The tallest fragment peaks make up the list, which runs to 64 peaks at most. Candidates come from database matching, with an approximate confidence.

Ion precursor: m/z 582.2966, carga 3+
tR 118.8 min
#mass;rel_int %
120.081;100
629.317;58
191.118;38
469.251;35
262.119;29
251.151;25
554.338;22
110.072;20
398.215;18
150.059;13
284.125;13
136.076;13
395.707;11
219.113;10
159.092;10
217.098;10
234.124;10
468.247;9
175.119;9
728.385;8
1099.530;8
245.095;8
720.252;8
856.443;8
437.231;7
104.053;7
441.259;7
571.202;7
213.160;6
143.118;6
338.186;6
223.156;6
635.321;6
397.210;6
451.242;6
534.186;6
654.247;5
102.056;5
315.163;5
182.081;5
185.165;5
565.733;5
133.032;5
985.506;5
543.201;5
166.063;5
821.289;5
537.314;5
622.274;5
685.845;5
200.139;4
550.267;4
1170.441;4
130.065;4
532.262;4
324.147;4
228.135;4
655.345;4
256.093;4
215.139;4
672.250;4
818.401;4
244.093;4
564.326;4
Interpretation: FNLTGLNEQVPH[Carbamidomethyl]YR
Assignment confidence: probable, 90%
Mods: carbamidomethylation on H12
Formula: C78H117N23O23
Calculated monoisotopic mass: 1743.8693 Da
Precursor error: -0.7 ppm
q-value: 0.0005
Observed mass: 1743.868 Da
Residues whose order the peaks leave open: F1-N2, G5-L6, N7-E8
Interpreted peaks: 102.056 imm E, 110.072 imm H, 120.081 imm F, 136.076 imm Y, 175.119 y1, 200.139 internal-NL-CO, 215.139 internal-LT, 228.135 internal-NL, 234.124 a2, 244.093 internal-NE, 245.095 b2-NH3, 262.119 b2, 315.163 y4++, 338.186 y2, 532.262 y3, 550.267 y8++, 629.317 y4, 635.321 y10++, 685.845 y11++, 728.385 y5, 856.443 y6, 1099.530 y8

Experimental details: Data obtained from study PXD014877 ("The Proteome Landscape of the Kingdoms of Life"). Sample conditions: organism: Gallus gallus; fraction: high-pH fraction 7. Proteins were digested with trypsin. MS instrument: Q Exactive | fragmentation: HCD.